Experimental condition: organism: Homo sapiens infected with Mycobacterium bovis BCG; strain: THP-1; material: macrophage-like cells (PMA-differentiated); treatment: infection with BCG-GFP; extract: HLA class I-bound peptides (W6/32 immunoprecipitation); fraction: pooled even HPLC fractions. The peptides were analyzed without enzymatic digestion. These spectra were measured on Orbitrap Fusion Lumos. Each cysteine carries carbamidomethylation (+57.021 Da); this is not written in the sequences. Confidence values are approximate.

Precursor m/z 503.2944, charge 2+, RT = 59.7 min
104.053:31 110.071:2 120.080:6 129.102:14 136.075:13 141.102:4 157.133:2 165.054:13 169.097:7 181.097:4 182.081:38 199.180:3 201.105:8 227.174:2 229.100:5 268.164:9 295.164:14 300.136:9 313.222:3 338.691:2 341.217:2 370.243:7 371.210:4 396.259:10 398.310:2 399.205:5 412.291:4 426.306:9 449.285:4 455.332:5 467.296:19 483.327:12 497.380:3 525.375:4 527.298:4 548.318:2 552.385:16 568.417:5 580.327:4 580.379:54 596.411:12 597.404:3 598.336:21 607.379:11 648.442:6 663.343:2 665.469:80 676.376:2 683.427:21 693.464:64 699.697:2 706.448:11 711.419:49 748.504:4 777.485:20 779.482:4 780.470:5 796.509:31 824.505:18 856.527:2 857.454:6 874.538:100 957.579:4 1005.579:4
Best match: MPAVKAIIY
Assignment confidence: near certain, 99%
Modified residues: none; Elemental formula: C48H80N10O11S; Share of listed intensity explained: 65%; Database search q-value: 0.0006; Source protein: Squalene synthase (FDFT1, P37268)
Identified fragments: 874.538 [y8], 580.379 [internal PAVKAI], 711.419 [b7], 182.081 [y1], 796.509 [a8], 104.053 [immonium M], 683.427 [a7], 598.336 [b6], 777.485 [y7], 467.296 [internal PAVKA], 824.505 [b8], 295.164 [y2], 136.075 [immonium Y], 706.448 [y6], 607.379 [y5], 396.259 [internal PAVK], 426.306 [internal KAII], 300.136 [b3], 268.164 [internal PAV], 201.105 [a2], 370.243 [internal AVKA], 169.097 [internal PA], 399.205 [b4], 229.100 [b2], 580.327 [b6-18], 1005.579 [p], 371.210 [a4], 527.298 [b5], 412.291 [internal VKAI], 141.102 [internal PA-28], 199.180 [internal II-28], 313.222 [internal KAI], 227.174 [internal II]